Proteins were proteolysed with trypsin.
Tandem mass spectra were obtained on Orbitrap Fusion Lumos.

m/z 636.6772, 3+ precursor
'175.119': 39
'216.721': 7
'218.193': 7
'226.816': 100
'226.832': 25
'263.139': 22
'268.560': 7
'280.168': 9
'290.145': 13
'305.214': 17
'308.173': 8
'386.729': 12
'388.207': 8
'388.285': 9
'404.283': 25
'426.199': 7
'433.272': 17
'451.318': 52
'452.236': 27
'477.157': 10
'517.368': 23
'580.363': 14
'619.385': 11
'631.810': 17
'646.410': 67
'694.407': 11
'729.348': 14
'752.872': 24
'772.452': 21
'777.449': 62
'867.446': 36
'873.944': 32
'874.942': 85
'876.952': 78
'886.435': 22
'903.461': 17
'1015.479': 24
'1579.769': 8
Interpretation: (tmtpro)-VLEMVEAGSELRDR, 0.99
Formula: C74[13C]7H139N21[15N]2O27S
Mass error: -0.5 ppm
Matched intensity: 43%
Order not shown by the fragments: V5-E6, A7-G8, S9-E10, L11-R12
Labelled peaks: 646.41: b3; 777.45: b4; 175.12: y1; 867.45: b13^2; 452.24: y8^2; 404.28: b1; 1015.48: y9-NH3; 752.87: y13^2; 517.37: b2; 886.44: y8-NH3; 903.46: y8; 631.81: y11^2; 305.21: whole tag; 290.15: y2; 280.17: y4^2; 388.21: y6^2